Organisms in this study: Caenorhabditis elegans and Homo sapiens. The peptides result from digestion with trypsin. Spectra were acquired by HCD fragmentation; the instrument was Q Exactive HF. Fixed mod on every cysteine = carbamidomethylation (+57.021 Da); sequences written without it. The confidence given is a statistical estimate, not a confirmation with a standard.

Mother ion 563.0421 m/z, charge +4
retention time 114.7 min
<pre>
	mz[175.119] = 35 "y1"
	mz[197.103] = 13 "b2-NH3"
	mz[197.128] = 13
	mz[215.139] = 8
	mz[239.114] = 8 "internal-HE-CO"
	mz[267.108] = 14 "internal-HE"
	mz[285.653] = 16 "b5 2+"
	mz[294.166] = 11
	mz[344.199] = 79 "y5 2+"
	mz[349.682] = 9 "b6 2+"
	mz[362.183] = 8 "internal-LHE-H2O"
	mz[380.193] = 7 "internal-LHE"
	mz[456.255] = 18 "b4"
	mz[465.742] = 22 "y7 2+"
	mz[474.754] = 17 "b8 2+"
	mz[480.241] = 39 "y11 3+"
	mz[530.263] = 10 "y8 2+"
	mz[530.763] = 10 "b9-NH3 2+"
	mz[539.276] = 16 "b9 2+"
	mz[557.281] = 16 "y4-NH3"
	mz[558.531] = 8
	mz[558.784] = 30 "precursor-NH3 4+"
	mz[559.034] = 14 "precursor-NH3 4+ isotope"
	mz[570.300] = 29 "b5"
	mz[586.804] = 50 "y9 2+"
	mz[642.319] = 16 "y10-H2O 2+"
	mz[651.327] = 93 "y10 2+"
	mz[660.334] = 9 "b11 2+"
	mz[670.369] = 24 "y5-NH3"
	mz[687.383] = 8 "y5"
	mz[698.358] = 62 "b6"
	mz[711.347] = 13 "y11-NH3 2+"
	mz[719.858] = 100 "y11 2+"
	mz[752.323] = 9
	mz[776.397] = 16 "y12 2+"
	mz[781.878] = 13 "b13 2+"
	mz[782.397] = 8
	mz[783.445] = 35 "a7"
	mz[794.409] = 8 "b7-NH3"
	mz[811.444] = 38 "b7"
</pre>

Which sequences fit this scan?
GRLENQLHELEQDLNRER (0.99)